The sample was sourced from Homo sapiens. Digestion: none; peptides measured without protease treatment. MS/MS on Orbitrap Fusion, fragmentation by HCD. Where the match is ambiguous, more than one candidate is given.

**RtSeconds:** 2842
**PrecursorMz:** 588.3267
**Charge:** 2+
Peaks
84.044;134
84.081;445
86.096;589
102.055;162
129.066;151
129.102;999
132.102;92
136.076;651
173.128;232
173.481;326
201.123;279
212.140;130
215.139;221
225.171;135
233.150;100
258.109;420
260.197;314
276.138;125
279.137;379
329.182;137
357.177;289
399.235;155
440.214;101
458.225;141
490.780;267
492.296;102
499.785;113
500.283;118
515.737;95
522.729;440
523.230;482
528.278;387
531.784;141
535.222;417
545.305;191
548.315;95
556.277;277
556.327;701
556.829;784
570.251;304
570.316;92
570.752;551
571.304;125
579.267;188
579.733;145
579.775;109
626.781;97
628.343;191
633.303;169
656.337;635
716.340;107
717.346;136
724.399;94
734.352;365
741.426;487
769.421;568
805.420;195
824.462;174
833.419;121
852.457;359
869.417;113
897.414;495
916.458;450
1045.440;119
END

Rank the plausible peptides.
RLEEQLM(+15.99)KL (prob. 99%)

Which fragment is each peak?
{"y1 +L": 132.102, "y2 +K": 260.197, "b3 +RLE": 399.235, "b4 +E": 528.278, "b5 +Q": 656.337, "b6 +L": 769.421, "b7 +M(+15.99)": 916.458, "b7-CH4SO": 852.457, "a4": 500.283, "a5": 628.343, "a6": 741.426, "p-CH4SO++": 556.327, "immonium E-H2O": 84.044, "immonium K-NH3": 84.081, "immonium L/I": 86.096, "immonium E": 102.055, "p-CH4SO++ iso1": 556.829}

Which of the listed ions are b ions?
b3, b4, b5, b6 and b7.

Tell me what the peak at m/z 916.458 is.
m/z 916.458, ion b7, the first 7 residues (RLEEQLM), charge 1+.